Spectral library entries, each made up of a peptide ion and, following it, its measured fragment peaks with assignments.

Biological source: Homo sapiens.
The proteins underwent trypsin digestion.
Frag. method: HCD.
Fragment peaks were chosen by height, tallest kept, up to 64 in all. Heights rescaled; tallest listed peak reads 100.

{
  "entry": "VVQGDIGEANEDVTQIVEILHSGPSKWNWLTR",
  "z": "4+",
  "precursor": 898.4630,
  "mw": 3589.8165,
  "peakList": [[101.07,57,"imm(Q)"],[102.06,16,"imm(E)"],[110.07,35,"imm(H)"],[119.08,11],[120.08,24],[129.10,29],[136.08,24],[159.08,15,"internal-GE-CO"],[169.06,12,"internal-GE-H2O"],[171.15,100,"a2"],[175.12,25,"y1"],[186.09,30,"internal-QG"],[187.07,27,"internal-GE"],[187.11,12],[199.14,40,"b2"],[201.12,25,"internal-VT"],[212.10,11,"internal-TQ-H2O"],[213.16,11,"internal-IV"],[228.13,20,"internal-VQ"],[229.12,23,"internal-DI"],[230.11,47,"internal-TQ"],[244.09,26,"internal-NE"],[245.08,11,"internal-ED"],[258.11,18,"internal-GEA"],[276.17,13,"y2"],[283.10,20],[284.09,19],[286.14,12,"internal-GDI"],[301.11,57,"internal-QGD"],[327.20,21,"b3"],[342.20,22,"internal-IVE"],[343.20,15,"internal-TQI"],[359.12,19,"internal-NED"],[369.18,29],[397.17,14],[400.18,12,"internal-VQGD"],[430.16,14,"internal-ANED"],[454.19,16],[499.25,23,"b5"],[575.33,13,"y4"],[612.34,14,"b6"],[666.35,12,"y11++"],[689.37,19,"y5"],[725.87,11,"y12-H2O++"],[734.88,34,"y12++"],[791.42,24,"y13++"],[798.40,12,"b8"],[847.96,17,"y14++"],[875.45,29,"y6"],[912.48,35,"y15++"],[962.02,54,"y16++"],[1018.56,37,"y17++"],[1074.08,17,"y18-NH3++"],[1082.59,18,"y18++"],[1133.11,42,"y19++"],[1182.64,11,"y20++"],[1183.15,18,"y20++ isotope"],[1187.63,22,"y9"],[1240.17,13],[1244.66,44,"y10"],[1305.18,12],[1331.69,55,"y11"],[1468.75,35,"y12"],[1581.83,15,"y13"]]
}
Conf.: 99%

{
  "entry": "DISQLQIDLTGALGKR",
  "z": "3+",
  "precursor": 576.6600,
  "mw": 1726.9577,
  "peakList": [[101.07,7,"imm(Q)"],[102.06,5],[105.07,8],[110.07,10],[120.08,33],[129.07,4,"internal-GA"],[129.10,24],[130.06,4],[130.09,5],[131.12,4],[136.08,18],[141.10,10],[143.12,3],[147.11,7],[156.10,11],[157.13,5,"internal-AL-CO"],[158.09,3,"y1-NH3"],[159.09,6],[173.13,5],[175.12,24,"y1"],[181.06,7],[183.11,6],[183.15,9],[185.13,3,"internal-AL"],[185.16,3],[186.12,5,"internal-GK"],[187.14,2,"internal-LT-CO"],[196.14,4],[197.13,9,"internal-LT-H2O"],[198.09,3,"internal-SQ-H2O"],[199.18,6],[201.12,100,"a2"],[211.14,5],[214.15,7,"internal-QL-CO"],[215.14,3,"internal-LT"],[216.10,32,"internal-SQ"],[225.12,6],[229.12,14,"b2"],[242.15,16,"internal-QL"],[271.18,2],[279.13,4],[283.14,6],[285.01,6],[288.20,10],[312.15,3],[329.18,7,"internal-ISQ"],[339.17,4],[343.21,3,"y3-NH3"],[353.18,6],[355.07,15],[360.23,5,"y3"],[473.32,5,"y4"],[530.37,4],[601.38,20,"y6"],[631.34,6],[702.43,19,"y7"],[815.51,16,"y8"],[841.48,6],[930.54,26,"y9"],[932.53,4],[1043.62,17,"y10"],[1154.65,4,"y11-NH3"],[1171.67,7,"y11"],[1284.75,4,"y12"]]
}
Conf.: 99%

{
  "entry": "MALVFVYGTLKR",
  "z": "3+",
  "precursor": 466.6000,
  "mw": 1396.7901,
  "peakList": [[119.05,6],[120.08,31,"imm(F)"],[129.10,10],[130.07,31],[130.09,4],[136.08,100,"imm(Y)"],[147.04,10],[147.11,9],[157.13,11,"internal-AL-CO"],[158.06,9],[171.11,2],[175.09,65,"a2"],[175.12,17,"y1"],[185.13,13,"internal-AL"],[185.16,36,"internal-LV-CO"],[199.11,4],[203.09,62,"b2"],[213.16,23,"internal-LV"],[219.15,51,"internal-VF-CO"],[233.13,16],[235.14,4],[239.18,5],[247.14,33,"internal-VF"],[249.12,2],[253.13,5],[261.12,19],[284.20,13,"internal-ALV"],[303.21,6,"y2"],[304.16,2],[310.18,12],[315.21,4],[316.17,27,"b3"],[324.16,2],[328.16,2],[346.18,3],[346.21,7,"internal-VFV"],[360.23,15,"internal-LVF"],[384.72,12],[387.24,3],[416.30,4,"y3"],[418.75,5,"y7++"],[423.26,8],[431.27,6,"internal-ALVF"],[459.26,6],[492.29,13,"y8++"],[517.35,9,"y4"],[530.33,2],[541.83,6,"y9++"],[570.33,11],[574.37,48,"y5"],[574.45,2],[594.33,2],[598.37,6,"y10++"],[622.33,4],[634.39,6],[653.37,2],[671.38,41],[681.37,6],[719.43,2,"y6-H2O"],[737.43,82,"y6"],[750.43,2],[768.43,50],[836.50,32,"y7"],[983.57,27,"y8"]]
}
Conf.: 90%

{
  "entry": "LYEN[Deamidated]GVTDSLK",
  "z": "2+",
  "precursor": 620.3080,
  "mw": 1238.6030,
  "peakList": [[101.07,6],[102.06,11,"imm(E)"],[104.05,2],[110.07,22],[119.05,2],[120.08,25],[129.07,3],[129.10,23,"y1-H2O"],[130.09,10,"y1-NH3"],[136.08,100,"imm(Y)"],[137.10,3],[137.12,11],[143.12,7],[147.11,16,"y1"],[155.08,3],[155.13,5],[156.08,3],[157.13,2],[158.09,2],[159.09,3],[165.08,2],[167.02,2],[171.11,2],[173.13,5,"internal-VT-CO"],[175.12,9],[183.11,2,"internal-VT-H2O"],[185.13,5],[185.16,4],[187.07,3],[187.11,9],[187.14,4],[197.13,2],[199.18,3],[201.12,10,"internal-VT"],[215.14,7],[217.08,5,"internal-TD"],[229.12,6],[243.13,3],[244.13,2],[244.17,2],[249.16,85,"a2"],[258.15,3,"internal-GVT"],[260.20,5,"y2"],[265.12,7,"internal-YE-CO"],[277.15,23,"b2"],[288.20,3],[293.11,6,"internal-YE"],[301.13,3],[337.15,3],[347.23,10,"y3"],[355.16,4],[361.18,2],[462.26,6,"y4"],[563.30,18,"y5"],[564.30,4],[686.28,2],[719.39,19,"y7"],[740.33,4],[821.88,2],[834.42,23,"y8"],[945.45,12,"y9-H2O"],[963.46,44,"y9"],[1126.53,10,"y10"],[1127.52,5]]
}
Conf.: 99%